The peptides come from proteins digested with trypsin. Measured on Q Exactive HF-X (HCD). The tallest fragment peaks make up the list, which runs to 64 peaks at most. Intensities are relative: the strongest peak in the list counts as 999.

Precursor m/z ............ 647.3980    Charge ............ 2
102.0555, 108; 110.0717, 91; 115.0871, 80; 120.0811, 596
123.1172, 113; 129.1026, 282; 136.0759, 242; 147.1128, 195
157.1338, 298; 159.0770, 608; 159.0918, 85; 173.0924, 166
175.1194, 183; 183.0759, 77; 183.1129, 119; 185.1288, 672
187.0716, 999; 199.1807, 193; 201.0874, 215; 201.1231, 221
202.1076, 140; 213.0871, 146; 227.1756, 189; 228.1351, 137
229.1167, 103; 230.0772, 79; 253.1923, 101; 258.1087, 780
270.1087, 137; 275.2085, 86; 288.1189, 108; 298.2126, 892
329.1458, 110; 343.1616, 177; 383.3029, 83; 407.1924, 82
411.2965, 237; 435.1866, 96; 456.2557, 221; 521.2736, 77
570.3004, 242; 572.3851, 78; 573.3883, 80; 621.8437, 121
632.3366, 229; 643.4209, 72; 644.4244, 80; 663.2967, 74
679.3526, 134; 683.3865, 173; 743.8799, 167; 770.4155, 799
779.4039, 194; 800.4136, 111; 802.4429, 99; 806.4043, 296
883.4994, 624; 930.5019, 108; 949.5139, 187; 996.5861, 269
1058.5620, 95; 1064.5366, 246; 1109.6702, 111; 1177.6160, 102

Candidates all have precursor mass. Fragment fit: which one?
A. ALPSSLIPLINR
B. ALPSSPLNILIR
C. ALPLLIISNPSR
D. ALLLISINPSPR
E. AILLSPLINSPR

D
Matched ions (b and y): 3 for A, 3 for B, 3 for C, 11 for D and 7 for E.

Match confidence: almost certain
Labelled peaks: y1 at 175.1194, y4 at 456.2557, y5 at 570.3004, y6 at 683.3865, y7 at 770.4155, y8 at 883.4994, y9 at 996.5861, y10 at 1109.6702, b2 at 185.1288, b3 at 298.2126, b4 at 411.2965, a2 at 157.1338, a4 at 383.3029
Another precursor seems to contribute: LNDLEDALQQAKEDLAR, 3+, precursor 648.00. Ions: b2 at 228.1351, b3 at 343.1616, y7 at 802.4429, y8 at 930.5019, y9 at 1058.5620